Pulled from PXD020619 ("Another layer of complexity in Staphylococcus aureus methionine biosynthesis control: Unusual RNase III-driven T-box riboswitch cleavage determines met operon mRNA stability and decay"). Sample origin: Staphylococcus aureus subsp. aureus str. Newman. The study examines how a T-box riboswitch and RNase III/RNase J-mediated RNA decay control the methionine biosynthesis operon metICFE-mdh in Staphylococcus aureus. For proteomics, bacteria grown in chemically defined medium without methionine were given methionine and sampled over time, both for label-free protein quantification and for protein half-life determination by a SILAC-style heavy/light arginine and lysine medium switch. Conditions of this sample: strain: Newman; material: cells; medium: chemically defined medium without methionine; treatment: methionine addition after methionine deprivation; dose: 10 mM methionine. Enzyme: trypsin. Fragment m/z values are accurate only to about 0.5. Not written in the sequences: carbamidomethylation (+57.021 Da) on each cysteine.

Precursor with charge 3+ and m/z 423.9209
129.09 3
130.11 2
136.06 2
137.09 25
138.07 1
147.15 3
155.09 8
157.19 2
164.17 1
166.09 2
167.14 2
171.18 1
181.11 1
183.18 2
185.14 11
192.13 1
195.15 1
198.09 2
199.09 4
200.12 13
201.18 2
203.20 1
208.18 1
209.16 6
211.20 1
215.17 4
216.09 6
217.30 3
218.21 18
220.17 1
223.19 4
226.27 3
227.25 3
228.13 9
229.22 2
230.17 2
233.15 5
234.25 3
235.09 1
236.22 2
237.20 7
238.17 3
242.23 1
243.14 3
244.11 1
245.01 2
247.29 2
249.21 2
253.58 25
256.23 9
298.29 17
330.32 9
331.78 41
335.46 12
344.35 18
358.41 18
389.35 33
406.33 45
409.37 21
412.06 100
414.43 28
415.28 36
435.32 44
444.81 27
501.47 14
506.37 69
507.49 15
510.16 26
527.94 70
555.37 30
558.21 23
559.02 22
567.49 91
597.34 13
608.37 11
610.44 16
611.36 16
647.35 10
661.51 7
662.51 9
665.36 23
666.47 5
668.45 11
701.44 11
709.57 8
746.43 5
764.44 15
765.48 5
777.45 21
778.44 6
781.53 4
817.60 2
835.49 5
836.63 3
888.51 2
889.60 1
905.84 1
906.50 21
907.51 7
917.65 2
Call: TNHK[+8.0142]LIEAVTK[+8.0142]
Conf.: 98%
Mods: a heavy SILAC label on K4 and a heavy SILAC label on K11 | Molecular formula: C43[13C]12H96N12[15N]4O17 | Error: -1.2 ppm | Explained intensity: 16% | Backbone bonds with an ion: 6 of 10 | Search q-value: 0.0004 | Protein match: Large ribosomal subunit protein bL19 (rplS, A6QGE1) | Location: 2-12 | Species: Staphylococcus aureus
Fragment ions: y1+ at 155.09 | y2+ at 256.23 | y5+ at 555.37 | y6+ at 668.45 | y7+ at 781.53 | y9++ at 527.94 | b2+ at 216.09 | b6++ at 358.41 | b10++ at 558.21 | y1-H2O+ at 137.09 | b2-NH3+ at 199.09